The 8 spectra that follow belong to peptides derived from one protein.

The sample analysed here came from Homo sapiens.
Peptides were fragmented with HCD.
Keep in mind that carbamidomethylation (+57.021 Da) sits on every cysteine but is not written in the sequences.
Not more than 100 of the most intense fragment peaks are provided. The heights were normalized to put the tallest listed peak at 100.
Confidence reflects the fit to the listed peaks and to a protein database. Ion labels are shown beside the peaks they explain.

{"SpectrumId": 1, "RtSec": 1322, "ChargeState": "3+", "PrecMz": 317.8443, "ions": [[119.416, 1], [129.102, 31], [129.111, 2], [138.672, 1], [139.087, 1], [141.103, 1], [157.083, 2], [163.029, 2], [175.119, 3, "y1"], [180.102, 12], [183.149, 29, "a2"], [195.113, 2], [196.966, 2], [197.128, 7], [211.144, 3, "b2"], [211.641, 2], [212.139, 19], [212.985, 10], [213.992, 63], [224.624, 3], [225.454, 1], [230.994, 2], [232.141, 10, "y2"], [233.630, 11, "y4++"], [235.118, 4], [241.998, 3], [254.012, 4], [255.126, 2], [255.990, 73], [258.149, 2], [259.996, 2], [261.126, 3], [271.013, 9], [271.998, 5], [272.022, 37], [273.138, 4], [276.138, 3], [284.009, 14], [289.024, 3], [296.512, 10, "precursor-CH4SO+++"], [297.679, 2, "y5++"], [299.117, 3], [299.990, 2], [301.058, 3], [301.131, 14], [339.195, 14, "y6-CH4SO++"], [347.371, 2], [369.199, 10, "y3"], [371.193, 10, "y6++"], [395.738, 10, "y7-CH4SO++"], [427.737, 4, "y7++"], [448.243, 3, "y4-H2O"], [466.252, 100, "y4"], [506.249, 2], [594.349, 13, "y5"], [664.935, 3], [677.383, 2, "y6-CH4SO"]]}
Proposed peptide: PIM[+15.9949]KPHGR [confident]

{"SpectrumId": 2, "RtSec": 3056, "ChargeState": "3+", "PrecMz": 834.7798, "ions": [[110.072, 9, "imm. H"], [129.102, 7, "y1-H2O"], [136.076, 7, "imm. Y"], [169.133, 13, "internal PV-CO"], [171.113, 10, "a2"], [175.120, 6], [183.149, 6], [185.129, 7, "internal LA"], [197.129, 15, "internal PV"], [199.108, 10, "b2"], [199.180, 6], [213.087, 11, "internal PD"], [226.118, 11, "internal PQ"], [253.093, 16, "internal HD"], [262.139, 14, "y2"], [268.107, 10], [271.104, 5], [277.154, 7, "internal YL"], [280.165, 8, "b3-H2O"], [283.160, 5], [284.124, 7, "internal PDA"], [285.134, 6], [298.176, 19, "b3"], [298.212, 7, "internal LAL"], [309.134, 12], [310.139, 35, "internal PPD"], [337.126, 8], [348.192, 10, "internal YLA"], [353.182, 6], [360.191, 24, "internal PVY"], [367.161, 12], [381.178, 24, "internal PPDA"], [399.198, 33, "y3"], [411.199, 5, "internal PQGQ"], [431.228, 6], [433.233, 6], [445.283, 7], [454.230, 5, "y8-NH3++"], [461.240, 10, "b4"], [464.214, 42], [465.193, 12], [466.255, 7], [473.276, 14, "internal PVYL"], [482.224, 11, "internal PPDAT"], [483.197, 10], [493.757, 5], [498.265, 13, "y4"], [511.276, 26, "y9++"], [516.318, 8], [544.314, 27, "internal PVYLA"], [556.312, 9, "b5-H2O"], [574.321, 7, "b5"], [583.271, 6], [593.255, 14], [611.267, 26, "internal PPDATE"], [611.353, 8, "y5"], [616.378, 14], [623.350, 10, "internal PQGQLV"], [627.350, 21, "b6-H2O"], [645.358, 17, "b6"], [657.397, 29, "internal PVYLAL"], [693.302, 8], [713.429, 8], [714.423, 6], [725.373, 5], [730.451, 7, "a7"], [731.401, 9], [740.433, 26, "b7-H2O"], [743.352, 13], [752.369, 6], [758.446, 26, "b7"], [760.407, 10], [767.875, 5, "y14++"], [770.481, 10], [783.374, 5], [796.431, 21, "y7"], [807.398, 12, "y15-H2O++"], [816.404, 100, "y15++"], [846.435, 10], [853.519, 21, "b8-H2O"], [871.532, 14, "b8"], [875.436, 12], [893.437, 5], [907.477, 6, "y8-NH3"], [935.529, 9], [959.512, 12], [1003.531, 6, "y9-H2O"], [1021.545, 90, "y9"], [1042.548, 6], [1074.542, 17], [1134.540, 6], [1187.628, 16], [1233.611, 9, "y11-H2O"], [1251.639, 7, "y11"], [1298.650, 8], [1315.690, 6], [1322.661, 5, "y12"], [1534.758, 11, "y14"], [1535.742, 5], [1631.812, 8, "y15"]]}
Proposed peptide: TPVYLALLPPDATEPQGQLVHDK [confident]

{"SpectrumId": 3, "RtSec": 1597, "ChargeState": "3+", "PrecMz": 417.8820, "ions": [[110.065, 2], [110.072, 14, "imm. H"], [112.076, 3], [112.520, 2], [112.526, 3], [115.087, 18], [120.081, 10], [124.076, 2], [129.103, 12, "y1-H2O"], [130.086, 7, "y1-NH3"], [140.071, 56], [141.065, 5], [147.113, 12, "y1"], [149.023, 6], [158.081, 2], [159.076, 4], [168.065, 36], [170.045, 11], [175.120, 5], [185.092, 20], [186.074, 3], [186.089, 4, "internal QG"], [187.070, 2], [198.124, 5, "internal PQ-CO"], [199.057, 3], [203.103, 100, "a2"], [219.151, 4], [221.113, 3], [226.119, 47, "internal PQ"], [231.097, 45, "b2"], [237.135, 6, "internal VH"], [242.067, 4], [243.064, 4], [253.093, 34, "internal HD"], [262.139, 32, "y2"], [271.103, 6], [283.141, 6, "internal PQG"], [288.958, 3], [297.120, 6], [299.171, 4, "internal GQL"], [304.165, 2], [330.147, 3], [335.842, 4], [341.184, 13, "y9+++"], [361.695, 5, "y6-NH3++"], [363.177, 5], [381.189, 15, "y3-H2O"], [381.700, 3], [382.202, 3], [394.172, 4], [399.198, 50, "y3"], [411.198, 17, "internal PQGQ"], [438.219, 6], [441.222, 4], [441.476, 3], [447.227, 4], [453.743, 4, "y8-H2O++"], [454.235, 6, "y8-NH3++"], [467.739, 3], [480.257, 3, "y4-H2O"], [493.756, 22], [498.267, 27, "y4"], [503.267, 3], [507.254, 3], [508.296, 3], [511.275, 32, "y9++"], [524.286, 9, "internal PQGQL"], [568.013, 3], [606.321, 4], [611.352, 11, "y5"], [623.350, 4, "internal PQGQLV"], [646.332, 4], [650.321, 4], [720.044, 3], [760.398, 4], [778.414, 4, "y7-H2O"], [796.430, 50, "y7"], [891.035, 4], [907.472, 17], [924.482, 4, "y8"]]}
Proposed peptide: TEPQGQLVHDK [confident]

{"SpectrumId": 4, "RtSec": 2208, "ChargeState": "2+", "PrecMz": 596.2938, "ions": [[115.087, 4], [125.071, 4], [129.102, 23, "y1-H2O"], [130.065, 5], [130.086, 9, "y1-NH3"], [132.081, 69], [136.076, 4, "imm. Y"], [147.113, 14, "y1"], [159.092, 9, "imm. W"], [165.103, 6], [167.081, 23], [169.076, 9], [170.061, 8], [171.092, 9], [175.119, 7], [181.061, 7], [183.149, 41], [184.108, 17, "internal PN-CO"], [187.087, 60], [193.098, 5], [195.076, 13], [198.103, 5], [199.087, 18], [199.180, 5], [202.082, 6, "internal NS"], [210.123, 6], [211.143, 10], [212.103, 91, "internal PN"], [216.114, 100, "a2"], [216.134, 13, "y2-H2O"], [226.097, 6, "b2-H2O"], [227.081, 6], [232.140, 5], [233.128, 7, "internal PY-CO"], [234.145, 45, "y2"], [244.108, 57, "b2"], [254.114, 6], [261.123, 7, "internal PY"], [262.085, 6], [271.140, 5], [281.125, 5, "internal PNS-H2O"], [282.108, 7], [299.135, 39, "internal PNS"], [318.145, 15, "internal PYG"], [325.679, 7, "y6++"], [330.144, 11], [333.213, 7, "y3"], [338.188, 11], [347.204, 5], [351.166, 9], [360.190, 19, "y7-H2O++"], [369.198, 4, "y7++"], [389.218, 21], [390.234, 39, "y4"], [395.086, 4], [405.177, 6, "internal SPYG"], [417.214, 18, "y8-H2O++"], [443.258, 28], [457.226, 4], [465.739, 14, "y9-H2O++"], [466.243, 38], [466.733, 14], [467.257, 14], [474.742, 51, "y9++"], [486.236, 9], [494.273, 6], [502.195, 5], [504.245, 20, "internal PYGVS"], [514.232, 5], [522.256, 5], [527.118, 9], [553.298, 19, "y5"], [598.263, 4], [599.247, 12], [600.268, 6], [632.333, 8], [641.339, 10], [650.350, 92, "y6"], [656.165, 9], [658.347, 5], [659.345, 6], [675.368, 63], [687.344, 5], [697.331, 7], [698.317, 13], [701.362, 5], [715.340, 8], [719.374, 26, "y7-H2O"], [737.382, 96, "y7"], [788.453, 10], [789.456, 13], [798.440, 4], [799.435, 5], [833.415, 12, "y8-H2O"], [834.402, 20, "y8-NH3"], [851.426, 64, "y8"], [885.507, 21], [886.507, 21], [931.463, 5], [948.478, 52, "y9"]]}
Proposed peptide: GWPNSPYGVSK [confident]

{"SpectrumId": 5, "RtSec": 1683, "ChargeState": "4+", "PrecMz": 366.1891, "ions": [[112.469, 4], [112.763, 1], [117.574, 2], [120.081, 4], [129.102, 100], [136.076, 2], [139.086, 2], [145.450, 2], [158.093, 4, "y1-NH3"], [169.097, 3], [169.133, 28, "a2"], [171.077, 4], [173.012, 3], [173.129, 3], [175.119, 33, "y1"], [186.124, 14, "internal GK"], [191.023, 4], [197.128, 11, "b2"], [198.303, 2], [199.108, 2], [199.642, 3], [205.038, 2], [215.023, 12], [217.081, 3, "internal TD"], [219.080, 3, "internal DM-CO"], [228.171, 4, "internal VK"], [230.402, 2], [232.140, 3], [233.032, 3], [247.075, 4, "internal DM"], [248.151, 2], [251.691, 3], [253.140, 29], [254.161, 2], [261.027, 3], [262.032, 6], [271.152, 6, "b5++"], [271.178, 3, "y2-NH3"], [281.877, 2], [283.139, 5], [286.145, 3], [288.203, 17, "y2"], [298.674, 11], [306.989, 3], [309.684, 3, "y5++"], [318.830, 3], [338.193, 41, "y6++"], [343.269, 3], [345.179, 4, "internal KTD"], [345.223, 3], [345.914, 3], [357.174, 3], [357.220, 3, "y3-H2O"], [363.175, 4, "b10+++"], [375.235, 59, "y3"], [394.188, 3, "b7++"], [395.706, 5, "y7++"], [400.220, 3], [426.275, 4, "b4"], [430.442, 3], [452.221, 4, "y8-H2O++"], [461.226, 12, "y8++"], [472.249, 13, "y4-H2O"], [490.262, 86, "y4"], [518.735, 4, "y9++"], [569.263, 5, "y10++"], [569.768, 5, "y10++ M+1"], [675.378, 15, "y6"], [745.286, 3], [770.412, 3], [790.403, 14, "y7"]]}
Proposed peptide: PVKTDMDGKDSIR [confident]

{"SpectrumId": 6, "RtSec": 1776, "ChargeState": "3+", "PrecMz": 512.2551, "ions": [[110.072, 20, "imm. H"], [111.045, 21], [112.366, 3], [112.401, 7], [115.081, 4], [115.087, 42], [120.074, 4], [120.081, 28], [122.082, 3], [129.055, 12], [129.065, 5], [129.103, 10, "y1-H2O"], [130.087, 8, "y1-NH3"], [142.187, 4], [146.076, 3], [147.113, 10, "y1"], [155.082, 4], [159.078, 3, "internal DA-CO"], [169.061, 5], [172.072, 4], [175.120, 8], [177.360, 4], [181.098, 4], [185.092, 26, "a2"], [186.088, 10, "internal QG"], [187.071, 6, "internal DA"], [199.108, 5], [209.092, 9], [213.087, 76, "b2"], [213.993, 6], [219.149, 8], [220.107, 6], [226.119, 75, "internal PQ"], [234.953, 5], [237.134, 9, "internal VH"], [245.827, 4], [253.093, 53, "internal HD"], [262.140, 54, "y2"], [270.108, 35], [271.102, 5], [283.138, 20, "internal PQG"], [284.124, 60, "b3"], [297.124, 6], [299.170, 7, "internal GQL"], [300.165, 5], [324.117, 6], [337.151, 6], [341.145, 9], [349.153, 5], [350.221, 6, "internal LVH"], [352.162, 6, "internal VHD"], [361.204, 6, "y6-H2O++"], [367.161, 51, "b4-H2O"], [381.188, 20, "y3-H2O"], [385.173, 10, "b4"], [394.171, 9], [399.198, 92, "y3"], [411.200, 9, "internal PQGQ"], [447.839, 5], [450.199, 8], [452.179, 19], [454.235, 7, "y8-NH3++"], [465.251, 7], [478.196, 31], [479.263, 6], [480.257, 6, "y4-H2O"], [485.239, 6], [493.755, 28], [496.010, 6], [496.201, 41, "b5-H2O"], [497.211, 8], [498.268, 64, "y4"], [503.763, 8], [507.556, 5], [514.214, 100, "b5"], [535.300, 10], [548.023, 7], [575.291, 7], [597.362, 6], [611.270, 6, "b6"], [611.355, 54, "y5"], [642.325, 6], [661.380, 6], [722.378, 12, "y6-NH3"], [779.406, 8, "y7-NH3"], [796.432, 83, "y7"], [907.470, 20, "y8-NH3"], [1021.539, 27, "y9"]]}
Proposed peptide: PDATEPQGQLVHDK [confident]

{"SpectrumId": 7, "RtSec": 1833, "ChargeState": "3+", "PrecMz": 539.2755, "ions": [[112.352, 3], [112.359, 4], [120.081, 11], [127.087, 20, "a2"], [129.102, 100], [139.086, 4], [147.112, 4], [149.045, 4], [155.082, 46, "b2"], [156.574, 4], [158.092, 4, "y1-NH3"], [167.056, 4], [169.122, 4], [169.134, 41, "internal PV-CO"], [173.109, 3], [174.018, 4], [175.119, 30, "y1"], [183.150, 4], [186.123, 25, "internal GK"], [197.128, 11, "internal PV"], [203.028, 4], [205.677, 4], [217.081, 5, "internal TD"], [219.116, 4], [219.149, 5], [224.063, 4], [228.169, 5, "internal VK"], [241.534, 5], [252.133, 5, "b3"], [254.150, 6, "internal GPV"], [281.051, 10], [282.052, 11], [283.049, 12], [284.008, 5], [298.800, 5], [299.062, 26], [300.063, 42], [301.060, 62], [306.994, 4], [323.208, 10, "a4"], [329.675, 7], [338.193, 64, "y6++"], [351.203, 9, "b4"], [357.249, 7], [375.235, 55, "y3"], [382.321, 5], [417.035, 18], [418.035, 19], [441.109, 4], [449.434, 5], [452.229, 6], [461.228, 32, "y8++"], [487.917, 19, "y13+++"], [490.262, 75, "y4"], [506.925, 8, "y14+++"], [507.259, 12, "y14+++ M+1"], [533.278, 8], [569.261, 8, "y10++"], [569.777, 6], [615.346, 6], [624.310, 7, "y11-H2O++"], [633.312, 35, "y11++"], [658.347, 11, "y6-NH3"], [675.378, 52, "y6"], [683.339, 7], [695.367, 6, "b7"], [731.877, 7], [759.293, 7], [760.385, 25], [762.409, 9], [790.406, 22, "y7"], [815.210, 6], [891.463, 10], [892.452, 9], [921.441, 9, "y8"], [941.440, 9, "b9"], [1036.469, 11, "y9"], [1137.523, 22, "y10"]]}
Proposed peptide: PGPVKTDMDGKDSIR [confident]

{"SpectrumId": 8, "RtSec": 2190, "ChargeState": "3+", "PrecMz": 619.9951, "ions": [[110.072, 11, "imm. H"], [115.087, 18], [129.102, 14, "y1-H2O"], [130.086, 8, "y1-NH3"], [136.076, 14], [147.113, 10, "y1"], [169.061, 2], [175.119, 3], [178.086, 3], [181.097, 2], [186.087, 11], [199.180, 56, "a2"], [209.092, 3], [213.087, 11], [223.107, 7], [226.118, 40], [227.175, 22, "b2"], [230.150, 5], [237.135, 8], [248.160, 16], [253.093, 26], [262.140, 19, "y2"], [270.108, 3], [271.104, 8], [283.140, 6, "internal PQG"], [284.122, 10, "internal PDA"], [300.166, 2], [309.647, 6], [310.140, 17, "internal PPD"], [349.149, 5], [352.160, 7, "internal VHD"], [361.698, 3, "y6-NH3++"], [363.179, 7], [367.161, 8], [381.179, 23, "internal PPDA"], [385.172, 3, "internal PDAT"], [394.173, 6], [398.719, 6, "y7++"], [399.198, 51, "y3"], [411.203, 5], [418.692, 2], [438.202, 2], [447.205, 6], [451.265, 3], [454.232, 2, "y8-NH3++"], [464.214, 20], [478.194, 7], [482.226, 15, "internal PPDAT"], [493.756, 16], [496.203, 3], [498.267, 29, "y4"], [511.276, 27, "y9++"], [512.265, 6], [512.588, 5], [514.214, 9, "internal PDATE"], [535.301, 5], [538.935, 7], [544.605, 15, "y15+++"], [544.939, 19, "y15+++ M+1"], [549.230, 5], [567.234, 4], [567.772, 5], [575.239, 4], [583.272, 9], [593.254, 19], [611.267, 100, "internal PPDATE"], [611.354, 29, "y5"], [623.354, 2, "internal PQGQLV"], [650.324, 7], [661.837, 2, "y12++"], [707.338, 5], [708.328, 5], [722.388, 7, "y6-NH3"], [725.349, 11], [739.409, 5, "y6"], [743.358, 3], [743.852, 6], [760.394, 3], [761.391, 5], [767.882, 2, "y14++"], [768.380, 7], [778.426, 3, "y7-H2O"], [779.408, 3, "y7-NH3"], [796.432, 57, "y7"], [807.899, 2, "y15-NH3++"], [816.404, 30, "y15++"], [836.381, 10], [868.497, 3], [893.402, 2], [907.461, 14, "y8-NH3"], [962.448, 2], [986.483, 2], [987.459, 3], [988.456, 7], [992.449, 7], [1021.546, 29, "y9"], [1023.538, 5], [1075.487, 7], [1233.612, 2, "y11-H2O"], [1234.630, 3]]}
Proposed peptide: LLPPDATEPQGQLVHDK [confident]

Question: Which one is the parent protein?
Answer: Carbonyl reductase [NADPH] 3 (CBR3, O75828).

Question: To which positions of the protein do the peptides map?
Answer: PIMKPHGR (127-134), GWPNSPYGVSK (188-198), PGPVKTDMDGKDSIR (228-242), PVKTDMDGKDSIR (230-242), TPVYLALLPPDATEPQGQLVHDK (250-272), LLPPDATEPQGQLVHDK (256-272), PDATEPQGQLVHDK (259-272), TEPQGQLVHDK (262-272).

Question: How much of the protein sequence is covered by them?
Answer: 21%, that is 57 of 277 residues.